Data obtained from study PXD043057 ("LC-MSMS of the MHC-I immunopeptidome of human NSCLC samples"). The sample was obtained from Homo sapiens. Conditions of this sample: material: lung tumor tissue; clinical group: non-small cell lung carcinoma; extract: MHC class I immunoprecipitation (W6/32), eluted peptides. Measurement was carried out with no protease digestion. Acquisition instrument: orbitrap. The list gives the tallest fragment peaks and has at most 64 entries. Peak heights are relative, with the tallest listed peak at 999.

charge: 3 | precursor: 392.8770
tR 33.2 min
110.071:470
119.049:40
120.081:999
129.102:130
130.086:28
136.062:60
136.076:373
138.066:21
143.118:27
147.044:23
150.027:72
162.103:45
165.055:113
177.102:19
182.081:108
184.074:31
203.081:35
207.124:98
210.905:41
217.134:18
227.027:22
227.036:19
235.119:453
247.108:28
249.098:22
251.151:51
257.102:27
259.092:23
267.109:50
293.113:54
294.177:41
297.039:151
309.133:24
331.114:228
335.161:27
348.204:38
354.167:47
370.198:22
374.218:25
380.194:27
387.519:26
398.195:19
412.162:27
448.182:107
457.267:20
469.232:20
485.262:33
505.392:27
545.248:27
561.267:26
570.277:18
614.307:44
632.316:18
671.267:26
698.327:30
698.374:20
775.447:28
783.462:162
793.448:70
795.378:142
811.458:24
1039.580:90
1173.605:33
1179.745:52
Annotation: imm. H (110.071); imm. F (120.081); imm. Y (136.076); y1 (182.081); b4 (570.277); b5 (698.374); a6 (783.462); b6-H2O (793.448); b6 (811.458)
Matches:
1. HFREKLPSY, 98%
Theoretical neutral mass: 1175.6087 Da | Precursor mass error: +0.4 ppm | Backbone bonds with an ion: 4 of 8 | Protein: ATP-dependent DNA/RNA helicase DHX36 (DHX36, Q9H2U1) | Residues: 202-210 | Measured neutral mass: 1175.609 Da | Stretches of unproven order: H1-E4, P7-S8
Probable co-eluting peptide: FPHPHIHEY/3 at m/z 392.86, with y3 (448.182); y4 (561.267); y5 (698.327); y6 (795.378)